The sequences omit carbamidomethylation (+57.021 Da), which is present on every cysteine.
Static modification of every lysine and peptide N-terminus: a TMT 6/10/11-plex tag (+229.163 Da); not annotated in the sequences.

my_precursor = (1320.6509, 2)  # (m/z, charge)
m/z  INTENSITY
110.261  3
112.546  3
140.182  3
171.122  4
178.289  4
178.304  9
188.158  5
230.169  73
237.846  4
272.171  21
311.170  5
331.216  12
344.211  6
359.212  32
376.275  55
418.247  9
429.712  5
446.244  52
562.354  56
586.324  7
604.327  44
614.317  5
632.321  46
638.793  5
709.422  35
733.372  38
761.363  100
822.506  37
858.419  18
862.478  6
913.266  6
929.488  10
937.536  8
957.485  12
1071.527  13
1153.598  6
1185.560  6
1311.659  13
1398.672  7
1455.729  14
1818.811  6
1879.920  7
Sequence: ESWEPVNNGSGTSEDLFWK (prob. 0.99)
Mods: only the fixed ones; Molecular formula: C113[13C]8H176N26[15N]2O38; Monoisotopic mass: 2639.2909 Da; Neutral mass: 2639.287 Da; Order not fixed by the main ion series: G9-T12, S13-E14
Identified fragments: 230.169 [intact tag], 311.170 [int. PVN], 331.216 [a1+], 359.212 [b1+], 376.275 [y1+], 418.247 [a2+], 446.244 [b2+], 562.354 [y2+], 604.327 [a3+], 614.317 [b3-H2O+], 632.321 [b3+], 709.422 [y3+], 733.372 [a4+], 761.363 [b4+], 822.506 [y4+], 858.419 [b5+], 929.488 [a6+], 937.536 [y5+], 957.485 [b6+], 1071.527 [b7+], 1153.598 [y7+], 1185.560 [b8+], 1455.729 [y11+], 1879.920 [y15+]

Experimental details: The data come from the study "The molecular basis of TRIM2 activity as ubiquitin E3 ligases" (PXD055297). The study's record names Homo sapiens and Mus musculus. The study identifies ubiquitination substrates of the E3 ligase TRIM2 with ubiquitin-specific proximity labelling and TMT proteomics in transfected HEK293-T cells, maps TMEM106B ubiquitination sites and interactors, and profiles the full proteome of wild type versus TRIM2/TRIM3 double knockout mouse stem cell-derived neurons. Experimental condition: method: TMT isobaric labelling, high pH reversed-phase fractionation, nanoLC-MS/MS DDA; fraction: fraction 11. Digestion of the proteins employed trypsin. Fragmentation | HCD.